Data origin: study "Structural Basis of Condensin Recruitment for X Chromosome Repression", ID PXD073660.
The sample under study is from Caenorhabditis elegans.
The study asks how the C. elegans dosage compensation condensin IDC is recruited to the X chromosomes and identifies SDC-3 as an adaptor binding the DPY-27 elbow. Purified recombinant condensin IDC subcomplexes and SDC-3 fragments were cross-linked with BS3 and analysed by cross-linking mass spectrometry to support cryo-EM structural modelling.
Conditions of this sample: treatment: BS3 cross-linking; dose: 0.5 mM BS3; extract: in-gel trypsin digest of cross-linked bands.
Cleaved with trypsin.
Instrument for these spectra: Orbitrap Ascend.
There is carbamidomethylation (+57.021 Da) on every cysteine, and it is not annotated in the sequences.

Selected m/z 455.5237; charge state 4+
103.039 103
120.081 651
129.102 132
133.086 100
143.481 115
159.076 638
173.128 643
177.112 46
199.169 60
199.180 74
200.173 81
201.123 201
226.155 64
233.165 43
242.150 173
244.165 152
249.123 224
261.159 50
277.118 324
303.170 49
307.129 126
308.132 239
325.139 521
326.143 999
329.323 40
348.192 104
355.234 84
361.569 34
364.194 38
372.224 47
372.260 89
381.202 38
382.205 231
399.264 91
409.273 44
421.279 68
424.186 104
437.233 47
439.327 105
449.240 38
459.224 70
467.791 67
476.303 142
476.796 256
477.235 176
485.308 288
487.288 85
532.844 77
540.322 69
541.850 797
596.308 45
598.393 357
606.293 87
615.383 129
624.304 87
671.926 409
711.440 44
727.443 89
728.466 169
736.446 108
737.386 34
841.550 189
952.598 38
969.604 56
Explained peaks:
* 244.17 = y2 +PK
* 372.26 = y3 +K
* 487.29 = y4 +D
* 615.38 = y5 +K
* 728.47 = y6 +L
* 841.55 = y7 +L
* 421.28 = y7++
* 969.60 = y8 +Q
* 485.31 = y8++
* 541.85 = y9++ +I
* 361.57 = y9+++
* 598.39 = y10++ +L
* 399.26 = y10+++
* 671.93 = y11++ +F
* 736.45 = y12++ +E
* 540.32 = y13+++ +F
* 201.12 = b2 +TV
* 348.19 = b3 +F
* 477.24 = b4 +E
* 624.30 = b5 +F
* 737.39 = b6 +L
* 129.10 = y1-H2O
* 226.16 = y2-H2O
* 355.23 = y3-NH3
* 711.44 = y6-NH3
* 476.30 = y8-H2O++
* 476.80 = y8-NH3++
* 532.84 = y9-H2O++
* 727.44 = y12-H2O++
* 459.22 = b4-H2O
* 606.29 = b5-H2O
* 173.13 = a2
* 449.24 = a4
* 596.31 = a5
* 233.17 = int FL-CO
* 242.15 = int IQ
* 249.12 = int FE-CO
* 261.16 = int FL
* 277.12 = int FE
* 372.22 = int KDK
* 424.19 = int FEF
* 120.08 = immonium F
Suggested sequence: TVFEFLIQLLKDKPK
Probability: 99%
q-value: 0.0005
Organism: Caenorhabditis elegans
Order taken from the database: T1-V2, P14-K15